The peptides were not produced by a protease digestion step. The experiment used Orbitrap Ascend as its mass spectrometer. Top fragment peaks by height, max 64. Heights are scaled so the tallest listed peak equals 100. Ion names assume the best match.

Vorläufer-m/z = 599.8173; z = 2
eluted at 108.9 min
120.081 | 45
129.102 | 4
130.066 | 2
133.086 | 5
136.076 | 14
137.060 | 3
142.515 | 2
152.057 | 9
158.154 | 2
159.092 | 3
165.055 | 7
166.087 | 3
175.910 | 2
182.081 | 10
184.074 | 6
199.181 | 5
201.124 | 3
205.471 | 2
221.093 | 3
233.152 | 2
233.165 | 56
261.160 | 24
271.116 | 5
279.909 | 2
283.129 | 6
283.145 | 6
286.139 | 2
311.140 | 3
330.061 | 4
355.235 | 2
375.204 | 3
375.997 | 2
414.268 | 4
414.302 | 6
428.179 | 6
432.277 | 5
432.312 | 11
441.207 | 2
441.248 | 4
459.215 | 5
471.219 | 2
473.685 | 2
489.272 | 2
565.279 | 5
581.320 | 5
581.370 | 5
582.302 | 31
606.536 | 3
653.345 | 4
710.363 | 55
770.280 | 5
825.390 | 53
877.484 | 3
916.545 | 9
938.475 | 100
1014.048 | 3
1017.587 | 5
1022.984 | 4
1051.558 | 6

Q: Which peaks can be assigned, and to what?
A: 120.08: Imm-F; 136.08: Imm-Y; 182.08: y1; 233.17: a2; 261.16: b2; 286.14: internal-LDG; 489.27: b4; 565.28: y4-NH3; 582.30: y4; 653.35: y5; 710.36: y6; 825.39: y7; 938.48: y8; 1051.56: y9

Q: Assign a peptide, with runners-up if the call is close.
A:
1. FLLDGAPFRY (confident)